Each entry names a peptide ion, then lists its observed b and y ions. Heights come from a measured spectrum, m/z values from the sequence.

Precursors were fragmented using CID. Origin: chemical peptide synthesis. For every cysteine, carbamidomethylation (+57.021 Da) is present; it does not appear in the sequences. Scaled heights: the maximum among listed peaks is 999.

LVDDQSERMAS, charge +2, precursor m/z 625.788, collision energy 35
213.160	40	b2
308.127	20	y3
328.187	30	b3
443.214	40	b4
464.229	80	y4
472.228	160	b8^2
519.711	30	y9^2
537.748	290	b9^2
569.246	20	y10^2
571.272	40	b5
573.266	999	b10^2
593.271	90	y5
658.304	20	b6
680.303	100	y6
787.347	40	b7
808.362	50	y7
923.389	50	y8
943.448	120	b8
1038.416	230	y9
1074.488	110	b9
1145.526	20	b10

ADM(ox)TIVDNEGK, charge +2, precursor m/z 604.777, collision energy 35
204.134	30	y2
331.161	20	y6^2
333.177	20	y3
334.107	50	b3
435.154	70	b4
447.220	90	y4
511.745	200	y9^2
548.238	470	b5
562.247	310	y5
569.258	40	y10^2
647.307	130	b6
661.315	999	y6
762.334	50	b7
774.399	130	y7
875.447	140	y8
876.377	90	b8
1005.419	40	b9
1022.482	20	y9
1062.441	20	b10

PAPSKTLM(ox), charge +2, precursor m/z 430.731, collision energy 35
166.053	20	y1
169.097	290	b2
346.686	659	y6^2
382.205	60	y7^2
508.280	10	y4
595.312	20	y5
692.365	999	y6
695.409	20	b7
763.402	40	y7

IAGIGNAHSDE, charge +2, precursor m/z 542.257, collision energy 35
185.128	120	b2
242.150	160	b3
350.119	20	y3
355.234	160	b4
367.701	30	b8^2
411.217	70	b9^2
412.255	40	b5
421.686	10	y8^2
450.196	280	y9^2
468.730	170	b10^2
485.715	140	y10^2
487.178	110	y4
526.298	90	b6
558.215	60	y5
597.336	20	b7
672.258	90	y6
729.280	999	y7
734.394	80	b8
821.426	20	b9
842.364	80	y8
899.385	649	y9
936.453	30	b10
970.422	120	y10

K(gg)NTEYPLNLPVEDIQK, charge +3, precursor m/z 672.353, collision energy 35
388.255	10	y3
414.727	599	y7^2
424.201	50	b6^2
458.236	10	b3
471.269	50	y8^2
480.743	40	b7^2
503.282	30	y4
528.290	30	y9^2
537.764	100	b8^2
587.278	30	b4
594.306	899	b9^2
632.325	60	y5
633.359	150	y11^2
642.833	10	b10^2
692.367	10	b11^2
714.890	50	y12^2
731.393	60	y6
750.342	130	b5
814.402	10	b13^2
828.446	999	y7
829.935	549	y14^2
870.944	20	b14^2
934.973	80	b15^2
941.530	50	y8
960.479	60	b7
1055.573	60	y9
1074.521	50	b8
1187.605	110	b9

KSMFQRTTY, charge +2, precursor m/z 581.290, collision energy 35
182.081	30	y1
216.134	50	b2
283.129	50	y2
311.655	30	b5^2
347.175	20	b3
384.177	20	y3
389.705	20	b6^2
408.206	30	y6^2
440.229	70	b7^2
473.726	70	y7^2
490.753	579	b8^2
494.243	40	b4
517.242	30	y8^2
540.278	140	y4
622.302	30	b5
668.336	190	y5
778.403	50	b6
815.405	300	y6
879.451	40	b7
946.445	400	y7
980.498	20	b8
1033.477	999	y8

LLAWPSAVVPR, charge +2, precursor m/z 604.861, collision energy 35
227.175	70	b2
272.172	50	y2
298.213	80	b3
363.219	60	y7^2
371.240	100	y3
456.259	400	y8^2
470.309	30	y4
484.292	350	b4
491.777	30	y9^2
541.346	10	y5
581.345	20	b5
628.378	20	y6
725.430	999	y7
739.414	20	b7
838.482	40	b8
911.510	80	y8
937.551	50	b9
982.547	130	y9

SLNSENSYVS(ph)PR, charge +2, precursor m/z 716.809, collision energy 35
201.123	10	b2
272.172	340	y2
315.166	100	b3
394.671	120	y6^2
402.198	80	b4
439.170	999	y3
516.213	30	y8^2
531.241	170	b5
538.238	320	y4
559.729	130	y9^2
616.751	679	y10^2
645.284	180	b6
673.293	140	y11^2
701.302	210	y5
732.316	40	b7
788.334	250	y6
895.379	90	b8
902.377	529	y7
994.448	330	b9
1031.419	70	y8
1118.451	210	y9
1161.446	30	b10
1232.494	100	y10

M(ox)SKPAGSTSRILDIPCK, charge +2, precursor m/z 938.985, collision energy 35
307.143	40	y2
388.684	27	b8^2
404.196	338	y3
517.280	635	y4
566.793	27	b11^2
601.832	13	y10^2
623.335	13	b12^2
632.307	54	y5
680.848	54	b13^2
709.377	13	y13^2
737.390	54	b14^2
745.391	27	y6
757.903	108	y14^2
785.917	27	b15^2
821.951	67	y15^2
858.475	27	y7
863.393	54	b9
865.467	108	y16^2
1019.494	13	b10
1101.609	13	y9
1132.578	13	b11
1202.656	13	y10
1245.662	54	b12
1346.710	54	y12
1360.689	999	b13
1417.747	13	y13
1473.773	513	b14
1514.800	175	y14

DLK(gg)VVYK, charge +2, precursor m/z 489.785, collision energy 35
147.113	70	y1
229.118	140	b2
285.666	10	b4^2
310.176	519	y2
375.729	320	y5^2
409.245	280	y3
416.732	10	b6^2
432.271	999	y6^2
471.256	450	b3
508.313	649	y4
570.325	140	b4
669.393	300	b5
750.451	789	y5
832.456	250	b6

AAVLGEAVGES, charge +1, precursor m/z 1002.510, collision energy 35
355.234	10	b4
412.255	20	b5
541.298	80	b6
612.335	250	b7
648.284	40	y7
711.404	519	b8
761.368	80	y8
768.425	190	b9
860.436	30	y9
897.468	999	b10

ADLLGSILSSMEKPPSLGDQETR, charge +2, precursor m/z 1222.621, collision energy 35
533.268	120	y4
557.293	10	b6
648.295	10	y5
670.377	20	b7
705.316	40	y6
783.461	30	b8
787.878	20	y14^2
818.400	20	y7
870.493	20	b9
887.936	20	y16^2
905.432	70	y8
944.478	30	y17^2
957.525	20	b10
987.994	20	y18^2
1002.485	70	y9
1016.504	40	y19^2
1073.046	40	y20^2
1085.041	20	b21^2
1088.566	30	b11
1099.538	999	y10
1129.589	280	y21^2
1135.565	10	b22^2
1187.102	20	y22^2
1227.633	10	y11
1345.703	40	b13
1356.675	60	y12
1442.756	20	b14
1487.716	50	y13
1574.748	50	y14
1661.780	80	y15
1739.925	10	b17
1774.864	30	y16
1911.973	50	b19

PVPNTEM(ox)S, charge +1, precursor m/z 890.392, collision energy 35
483.176	10	y4
638.314	40	b6
694.271	999	y6
785.350	50	b7